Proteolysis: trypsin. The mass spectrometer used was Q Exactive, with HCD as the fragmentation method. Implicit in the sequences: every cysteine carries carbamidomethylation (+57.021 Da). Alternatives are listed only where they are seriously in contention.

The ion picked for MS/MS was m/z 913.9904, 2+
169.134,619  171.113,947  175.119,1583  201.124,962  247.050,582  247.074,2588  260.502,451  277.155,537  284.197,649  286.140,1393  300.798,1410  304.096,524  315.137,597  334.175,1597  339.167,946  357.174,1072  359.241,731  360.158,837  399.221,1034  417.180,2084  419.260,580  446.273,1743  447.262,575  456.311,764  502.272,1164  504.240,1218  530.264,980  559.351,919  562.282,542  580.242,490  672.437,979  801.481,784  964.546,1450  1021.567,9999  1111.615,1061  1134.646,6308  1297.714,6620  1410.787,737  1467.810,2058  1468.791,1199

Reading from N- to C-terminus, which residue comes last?
Arginine, symbol R.

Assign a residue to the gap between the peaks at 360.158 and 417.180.
The interval measures 57.022 and matches glycine (G), residue mass 57.021.

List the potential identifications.
MDIGLYLGYELLSAIR
Assignment confidence: near certain
Other candidates: none found

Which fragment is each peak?
171.113	int IG
175.119	y1
201.124	int LS
247.074	b2
277.155	int LY
284.197	int IGL
286.140	int DIG
334.175	int GLY
359.241	y3
360.158	b3
399.221	int DIGL
417.180	b4
446.273	y4
447.262	int IGLY
502.272	a5
530.264	b5
559.351	y5
672.437	y6
801.481	y7
964.546	y8
1021.567	y9
1134.646	y10
1297.714	y11
1410.787	y12
1467.810	y13